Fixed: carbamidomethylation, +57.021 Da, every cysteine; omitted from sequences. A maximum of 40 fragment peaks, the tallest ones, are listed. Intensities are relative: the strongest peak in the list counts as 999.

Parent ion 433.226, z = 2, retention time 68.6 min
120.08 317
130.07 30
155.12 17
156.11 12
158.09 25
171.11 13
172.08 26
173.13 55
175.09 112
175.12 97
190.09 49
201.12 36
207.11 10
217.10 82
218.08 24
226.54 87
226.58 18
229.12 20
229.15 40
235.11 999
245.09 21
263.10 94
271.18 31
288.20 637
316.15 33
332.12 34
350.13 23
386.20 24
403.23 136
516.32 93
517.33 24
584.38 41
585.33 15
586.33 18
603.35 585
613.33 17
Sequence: DFSIDIR [tentative] / DFSIDLR [tentative]
Labelled peaks for the first candidate: [(235.11, "a2"), (288.20, "y2"), (603.35, "y5"), (120.08, "imm(F)"), (403.23, "y3"), (175.12, "y1"), (263.10, "b2"), (516.32, "y4"), (173.13, "int(SI-28)"), (201.12, "int(SI)"), (332.12, "b3-18"), (316.15, "int(SID)"), (271.18, "y2-17"), (158.09, "y1-17"), (386.20, "y3-17"), (350.13, "b3"), (245.09, "b2-18"), (229.12, "int(ID)"), (586.33, "y5-17"), (585.33, "y5-18")]

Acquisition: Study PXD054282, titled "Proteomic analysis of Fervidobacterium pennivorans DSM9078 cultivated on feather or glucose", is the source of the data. This one is from Fervidobacterium pennivorans DSM 9078. Recorded for this sample: strain: DSM 9078; genome: CP003260. Protein digestion was performed with trypsin. Instrument | Orbitrap Exploris 480.